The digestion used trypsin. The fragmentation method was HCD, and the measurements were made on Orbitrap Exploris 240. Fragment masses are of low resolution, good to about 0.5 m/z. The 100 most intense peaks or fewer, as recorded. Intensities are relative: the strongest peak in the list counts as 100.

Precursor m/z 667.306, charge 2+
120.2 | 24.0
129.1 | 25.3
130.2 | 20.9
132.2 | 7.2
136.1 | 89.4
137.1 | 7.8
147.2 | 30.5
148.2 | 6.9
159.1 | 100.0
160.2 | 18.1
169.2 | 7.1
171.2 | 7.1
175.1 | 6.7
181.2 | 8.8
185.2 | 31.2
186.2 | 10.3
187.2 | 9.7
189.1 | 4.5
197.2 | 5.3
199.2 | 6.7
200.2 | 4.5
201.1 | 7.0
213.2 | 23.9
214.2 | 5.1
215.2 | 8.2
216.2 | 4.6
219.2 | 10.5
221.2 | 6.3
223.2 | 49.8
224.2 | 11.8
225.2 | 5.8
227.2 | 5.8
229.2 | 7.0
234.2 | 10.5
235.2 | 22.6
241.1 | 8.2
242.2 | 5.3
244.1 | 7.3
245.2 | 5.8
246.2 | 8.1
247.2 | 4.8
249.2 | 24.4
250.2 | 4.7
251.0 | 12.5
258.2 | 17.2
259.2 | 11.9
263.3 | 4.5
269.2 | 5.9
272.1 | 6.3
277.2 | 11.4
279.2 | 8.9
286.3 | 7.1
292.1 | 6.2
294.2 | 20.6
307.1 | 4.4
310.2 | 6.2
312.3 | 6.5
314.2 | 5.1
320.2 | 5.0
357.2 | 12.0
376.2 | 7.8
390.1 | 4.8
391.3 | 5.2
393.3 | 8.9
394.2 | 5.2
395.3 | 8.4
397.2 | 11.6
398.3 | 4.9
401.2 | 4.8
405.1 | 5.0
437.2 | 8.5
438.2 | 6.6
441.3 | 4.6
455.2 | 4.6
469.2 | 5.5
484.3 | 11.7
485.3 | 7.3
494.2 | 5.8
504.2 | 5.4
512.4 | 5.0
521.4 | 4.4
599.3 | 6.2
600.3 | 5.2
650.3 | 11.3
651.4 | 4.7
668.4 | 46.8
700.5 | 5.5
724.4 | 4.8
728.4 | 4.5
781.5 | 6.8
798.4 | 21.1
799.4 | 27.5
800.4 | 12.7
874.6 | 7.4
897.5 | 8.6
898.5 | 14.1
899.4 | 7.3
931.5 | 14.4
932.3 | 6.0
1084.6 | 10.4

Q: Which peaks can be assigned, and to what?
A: 159.1 (imm(W)); 136.1 (imm(Y)); 223.2 (a2); 147.2 (y1); 129.1 (y1-H2O); 798.4 (y7); 251.0 (b2); 484.3 (y4); 397.2 (y3); 897.5 (y8); 437.2 (b3); 599.3 (y5); 310.2 (y2)

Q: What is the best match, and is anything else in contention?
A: SYWVAQDSSYK [0.99]

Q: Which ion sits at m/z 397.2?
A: m/z 397.2 is labelled y3, which refers to the last 3 residues (SYK), charge 1+.

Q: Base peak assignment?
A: The signal at m/z 159.1 corresponds to imm(W), namely the immonium ion of tryptophan.